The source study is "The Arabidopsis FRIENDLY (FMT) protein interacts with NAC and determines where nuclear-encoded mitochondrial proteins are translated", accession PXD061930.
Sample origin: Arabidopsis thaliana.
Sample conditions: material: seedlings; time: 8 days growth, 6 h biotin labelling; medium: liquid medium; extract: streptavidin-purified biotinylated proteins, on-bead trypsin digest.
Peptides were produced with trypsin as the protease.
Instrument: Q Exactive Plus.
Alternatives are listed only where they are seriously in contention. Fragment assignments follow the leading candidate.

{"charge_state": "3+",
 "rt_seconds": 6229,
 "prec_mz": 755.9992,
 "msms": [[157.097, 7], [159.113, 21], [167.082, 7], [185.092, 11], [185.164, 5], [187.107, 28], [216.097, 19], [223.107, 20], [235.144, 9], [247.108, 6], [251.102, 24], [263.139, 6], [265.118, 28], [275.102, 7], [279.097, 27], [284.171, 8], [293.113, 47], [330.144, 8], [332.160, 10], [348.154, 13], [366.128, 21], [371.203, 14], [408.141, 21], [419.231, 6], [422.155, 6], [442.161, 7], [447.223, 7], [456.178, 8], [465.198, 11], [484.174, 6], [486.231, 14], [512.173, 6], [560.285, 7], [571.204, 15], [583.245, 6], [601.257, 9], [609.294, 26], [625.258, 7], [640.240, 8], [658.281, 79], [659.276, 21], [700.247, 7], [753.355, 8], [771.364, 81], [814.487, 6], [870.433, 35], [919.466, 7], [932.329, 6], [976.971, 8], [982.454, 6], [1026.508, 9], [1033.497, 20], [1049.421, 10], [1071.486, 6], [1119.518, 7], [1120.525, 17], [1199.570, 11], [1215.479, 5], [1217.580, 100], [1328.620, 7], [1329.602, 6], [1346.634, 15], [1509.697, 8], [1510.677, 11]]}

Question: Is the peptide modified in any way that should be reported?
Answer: The answer is no.

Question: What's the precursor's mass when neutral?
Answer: 2264.976 Da, where the mass equals 3 times (m/z − 1.00728).

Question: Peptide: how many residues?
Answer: 19 residues in total.

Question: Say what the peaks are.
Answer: 157.10 internal PS-CO | 159.11 a2 | 167.08 internal PS-H2O | 185.09 internal PS | 187.11 b2 | 223.11 internal SY-CO | 235.14 internal YV-CO | 251.10 internal SY | 263.14 internal YV | 265.12 internal YE-CO | 275.10 internal YE-H2O | 279.10 internal YD | 284.17 y2 | 293.11 internal YE | 330.14 internal PSY-H2O | 332.16 b3-H2O | 348.15 internal PSY | 366.13 internal SYD | 371.20 y3 | 408.14 internal DYE | 422.16 internal EYE | 442.16 internal YDY | 447.22 internal PSYV | 456.18 internal YEY | 465.20 b4 | 486.23 y4 | 571.20 internal YDYE | 583.25 y5-H2O | 601.26 y5 | 609.29 y11++ | 658.28 y6 | 753.36 y7-H2O | 771.36 y7 | 870.43 y8 | 1033.50 y9 | 1049.42 b8 | 1120.53 y10 | 1199.57 y11-H2O | 1215.48 b10-H2O | 1217.58 y11 | 1328.62 y12-H2O | 1329.60 y12-NH3 | 1346.63 y12 | 1509.70 y13

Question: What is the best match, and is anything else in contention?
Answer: VSYDYEYEPSYVLGDDSHK
Probability: 0.99

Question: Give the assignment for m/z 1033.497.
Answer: m/z 1033.497 corresponds to y9, i.e. the last 9 residues (YVLGDDSHK), charge 1+.

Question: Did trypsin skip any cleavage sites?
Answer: None were missed.

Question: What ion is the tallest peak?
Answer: The peak at m/z 1217.580 is the ion y11, which here means the last 11 residues (PSYVLGDDSHK), charge 1+.